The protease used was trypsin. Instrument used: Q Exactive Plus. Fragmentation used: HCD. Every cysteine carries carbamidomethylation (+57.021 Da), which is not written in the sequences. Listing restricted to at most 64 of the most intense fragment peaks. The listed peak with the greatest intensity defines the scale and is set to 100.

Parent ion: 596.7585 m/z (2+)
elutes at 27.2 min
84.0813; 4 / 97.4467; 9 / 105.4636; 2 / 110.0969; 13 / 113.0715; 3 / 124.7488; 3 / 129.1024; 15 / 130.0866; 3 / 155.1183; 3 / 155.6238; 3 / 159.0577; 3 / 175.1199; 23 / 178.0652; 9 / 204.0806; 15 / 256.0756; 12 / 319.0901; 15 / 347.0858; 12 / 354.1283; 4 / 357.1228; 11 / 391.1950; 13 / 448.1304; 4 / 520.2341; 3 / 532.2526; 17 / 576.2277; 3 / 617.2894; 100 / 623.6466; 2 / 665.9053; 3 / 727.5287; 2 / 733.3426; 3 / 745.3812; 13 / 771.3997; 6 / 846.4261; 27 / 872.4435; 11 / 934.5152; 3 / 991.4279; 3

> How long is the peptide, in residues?
9 amino acid residues.

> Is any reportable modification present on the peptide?
Yes, list an acetaldehyde adduct on the N-terminus.

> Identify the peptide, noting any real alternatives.
[+26.0157]-CCTKPESER - 0.90

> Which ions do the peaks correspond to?
175.1199: y1, 391.1950: y3, 520.2341: y4, 617.2894: y5, 745.3812: y6, 846.4261: y7, 347.0858: b2, 448.1304: b3, 576.2277: b4, 159.0577: a1, 319.0901: a2, 84.0813: imm. K-NH3

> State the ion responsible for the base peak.
The peak at m/z 617.2894 belongs to y5, i.e. the last 5 residues (PESER), charge 1+.